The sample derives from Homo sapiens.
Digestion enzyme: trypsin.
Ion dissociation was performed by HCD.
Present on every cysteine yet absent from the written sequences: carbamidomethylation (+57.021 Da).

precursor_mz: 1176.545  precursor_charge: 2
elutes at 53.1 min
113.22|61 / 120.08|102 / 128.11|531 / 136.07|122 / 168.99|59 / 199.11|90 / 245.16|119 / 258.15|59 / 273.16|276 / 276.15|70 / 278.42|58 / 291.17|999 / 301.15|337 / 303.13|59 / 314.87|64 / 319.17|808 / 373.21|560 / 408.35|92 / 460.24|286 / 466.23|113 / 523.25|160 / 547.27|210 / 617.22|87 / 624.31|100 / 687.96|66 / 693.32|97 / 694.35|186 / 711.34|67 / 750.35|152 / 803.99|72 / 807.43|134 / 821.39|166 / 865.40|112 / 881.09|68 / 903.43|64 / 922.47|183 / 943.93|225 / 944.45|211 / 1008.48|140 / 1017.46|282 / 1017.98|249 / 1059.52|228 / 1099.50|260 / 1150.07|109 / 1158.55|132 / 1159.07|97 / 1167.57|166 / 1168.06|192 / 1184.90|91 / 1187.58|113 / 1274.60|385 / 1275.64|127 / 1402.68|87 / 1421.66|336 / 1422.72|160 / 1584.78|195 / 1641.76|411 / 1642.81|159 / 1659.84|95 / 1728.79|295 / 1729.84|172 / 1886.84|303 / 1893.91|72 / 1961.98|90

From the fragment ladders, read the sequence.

Neutral precursor mass: 2351.075 Da, from m/z 1176.545 at charge 2+.

y-ion ladder, read starting at the C-terminus, from H2O plus a proton (19.018):
y2 276.15: +257.13 = tentatively A + W, or E + K, or R + T, order unknown
y3 373.21: +97.06 = P
y4 460.24: +87.03 = S
y5 547.27: +87.03 = S
y6 694.35: +147.08 = F
y7 807.43: +113.08 = L/I
y9 1059.52: +252.09 = tentatively D + H, order unknown
y10 1187.58: +128.06 = Q
y11 1274.60: +87.02 = S
y12 1421.66: +147.06 = F
y14 1641.76: +220.10 = tentatively G + Y, order unknown
y15 1728.79: +87.03 = S
y17 1886.84: +158.05 = tentatively A + S, or G + T, order unknown
From the last y ion to the whole peptide (MH+): 465.24 = a gap, left open

b series from the N-terminal end, starting value H+ (1.007):
b(n) 319.17: +318.16 = a gap, left open
b(n) 466.23: +147.06 = F
b(n) 523.25: +57.02 = G
b(n) 624.31: +101.06 = T
b(n) 711.34: +87.03 = S

Reading, N- to C-terminus: <318.16>FGTS<220.10>FSQ<252.09>LFSSP<257.13> (unresolved stretches are given as masses). Leu and Ile weigh the same, so both are written L.

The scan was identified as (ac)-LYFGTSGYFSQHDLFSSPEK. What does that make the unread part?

The gap of 318.16 is (ac)-LY, calculated 318.158.
The gap of 220.10 is GY, calculated 220.085.
The gap of 252.09 is HD, calculated 252.086.
The gap of 257.13 is EK, calculated 257.138.
Peptide mass: 2351.075 Da (calculated).

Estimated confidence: confident
Labelled peaks: 120.08 (Imm-F), 128.11 (a1), 136.07 (Imm-Y), 258.15 (y2-18), 276.15 (y2), 291.17 (a2), 301.15 (b2-18), 303.13 (internal-GTSG), 319.17 (b2), 373.21 (y3), 460.24 (y4), 466.23 (b3), 523.25 (b4), 547.27 (y5), 624.31 (b5), 693.32 (b6-18), 694.35 (y6), 711.34 (b6), 750.35 (b7-18), 807.43 (y7), 821.39 (y14^2), 903.43 (b15^2), 943.93 (y17^2), 1008.48 (y18-18^2), 1017.46 (y18^2), 1059.52 (y9), 1187.58 (y10), 1274.60 (y11), 1421.66 (y12), 1641.76 (y14), 1728.79 (y15), 1886.84 (y17)